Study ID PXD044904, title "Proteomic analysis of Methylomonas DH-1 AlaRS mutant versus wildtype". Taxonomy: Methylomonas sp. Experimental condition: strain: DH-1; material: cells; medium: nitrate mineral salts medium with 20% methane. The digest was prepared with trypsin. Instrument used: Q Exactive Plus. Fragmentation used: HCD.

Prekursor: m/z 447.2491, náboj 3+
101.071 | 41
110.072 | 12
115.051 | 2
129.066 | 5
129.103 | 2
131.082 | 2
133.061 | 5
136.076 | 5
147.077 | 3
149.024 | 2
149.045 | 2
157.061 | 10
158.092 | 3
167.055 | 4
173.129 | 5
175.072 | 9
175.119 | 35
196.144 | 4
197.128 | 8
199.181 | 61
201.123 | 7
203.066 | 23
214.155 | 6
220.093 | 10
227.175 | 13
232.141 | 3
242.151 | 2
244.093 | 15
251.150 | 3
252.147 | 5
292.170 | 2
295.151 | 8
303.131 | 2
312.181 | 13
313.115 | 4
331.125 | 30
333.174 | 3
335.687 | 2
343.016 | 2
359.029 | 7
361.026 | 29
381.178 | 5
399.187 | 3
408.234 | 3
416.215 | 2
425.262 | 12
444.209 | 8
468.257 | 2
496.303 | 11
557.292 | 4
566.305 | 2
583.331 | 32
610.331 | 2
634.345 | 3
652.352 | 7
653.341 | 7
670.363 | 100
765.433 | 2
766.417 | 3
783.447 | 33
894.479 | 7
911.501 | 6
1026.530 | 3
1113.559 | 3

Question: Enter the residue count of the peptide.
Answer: The peptide is 12 residues long.

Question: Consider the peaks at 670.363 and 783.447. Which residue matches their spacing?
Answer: Here the gap is 113.084, a match for leucine or isoleucine (L/I) with its residue mass of 113.084.

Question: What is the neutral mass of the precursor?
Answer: 1338.725 Da, obtained as 3 × (m/z − 1.00728).

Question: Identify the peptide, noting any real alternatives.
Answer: IISDQISSALHR - 0.99

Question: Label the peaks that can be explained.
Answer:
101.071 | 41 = Imm-Q
110.072 | 12 = Imm-H
115.051 | 2 = ?
129.066 | 5 = ?
129.103 | 2 = ?
131.082 | 2 = ?
133.061 | 5 = ?
136.076 | 5 = ?
147.077 | 3 = internal SS-CO
149.024 | 2 = ?
149.045 | 2 = ?
157.061 | 10 = internal SS-H2O
158.092 | 3 = y1-NH3
167.055 | 4 = ?
173.129 | 5 = internal IS-CO
175.072 | 9 = internal SS
175.119 | 35 = y1
196.144 | 4 = ?
197.128 | 8 = ?
199.181 | 61 = a2
201.123 | 7 = internal IS
203.066 | 23 = internal SD
214.155 | 6 = internal QI-CO
220.093 | 10 = ?
227.175 | 13 = b2
232.141 | 3 = ?
242.151 | 2 = internal QI
244.093 | 15 = internal DQ
251.150 | 3 = internal LH
252.147 | 5 = ?
292.170 | 2 = y5++
295.151 | 8 = y2-NH3
303.131 | 2 = ?
312.181 | 13 = y2
313.115 | 4 = internal SDQ-H2O
331.125 | 30 = internal SDQ
333.174 | 3 = ?
335.687 | 2 = y6++
343.016 | 2 = ?
359.029 | 7 = ?
361.026 | 29 = ?
381.178 | 5 = ?
399.187 | 3 = ?
408.234 | 3 = y3-NH3
416.215 | 2 = internal QISS
425.262 | 12 = y3
444.209 | 8 = internal ISDQ
468.257 | 2 = ?
496.303 | 11 = y4
557.292 | 4 = b5
566.305 | 2 = y5-NH3
583.331 | 32 = y5
610.331 | 2 = ?
634.345 | 3 = ?
652.352 | 7 = y6-H2O
653.341 | 7 = b6-NH3
670.363 | 100 = y6
765.433 | 2 = y7-H2O
766.417 | 3 = y7-NH3
783.447 | 33 = y7
894.479 | 7 = y8-NH3
911.501 | 6 = y8
1026.530 | 3 = y9
1113.559 | 3 = y10

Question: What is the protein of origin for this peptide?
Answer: FlgO domain-containing protein (A1356_12130, A0A177N9D4, Methylomonas koyamae), residues 80 to 91.

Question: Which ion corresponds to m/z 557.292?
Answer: m/z 557.292, ion b5, the first 5 residues (IISDQ), charge 1+.